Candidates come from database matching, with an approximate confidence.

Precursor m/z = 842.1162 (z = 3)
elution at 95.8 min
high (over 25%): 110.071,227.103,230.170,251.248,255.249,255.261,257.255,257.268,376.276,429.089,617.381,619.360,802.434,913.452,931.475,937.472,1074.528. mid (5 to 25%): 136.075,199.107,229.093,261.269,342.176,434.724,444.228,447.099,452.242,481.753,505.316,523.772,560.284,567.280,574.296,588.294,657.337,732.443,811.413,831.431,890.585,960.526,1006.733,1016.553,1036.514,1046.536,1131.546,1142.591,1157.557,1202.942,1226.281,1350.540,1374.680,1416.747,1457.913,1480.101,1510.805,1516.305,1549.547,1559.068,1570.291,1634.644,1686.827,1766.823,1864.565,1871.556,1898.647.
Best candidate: [Acetyl]-TTPEVRPNHTIYINNLNEK[TMT6plex] (90%)
Calculated mass: 2523.3284 Da; Precursor error: -0.7 ppm; Share of listed intensity explained: 31%; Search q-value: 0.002; From protein: U1 small nuclear ribonucleoprotein A (A0A3Q2DPM3); Measured neutral mass: 2523.327 Da; Stretches of unproven order: T1-N8, I11-I13
Annotated peaks: imm. H (110.071), imm. Y (136.075), b2-H2O (227.103), intact tag (230.170), INN internal (342.176), y1 (376.276), y2 (505.316), b10++ (588.294), y3 (619.360), y4 (732.443), b8 (937.472), y6 (960.526), a9 (1046.536), b9 (1074.528), b10-H2O (1157.557)

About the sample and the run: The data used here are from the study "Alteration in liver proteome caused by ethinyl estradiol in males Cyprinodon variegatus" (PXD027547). Species sampled: Cyprinodon variegatus. Sample conditions: run type: fraction series; material: liver; sex: male; TMT mix: 5 ethinyl estradiol 100 ng/L pools and 5 solvent control (DMSO) pools; time: 7 days exposure. Proteins were cut into peptides with trypsin. The mass spectrometer used for acquisition was LTQ Orbitrap Elite.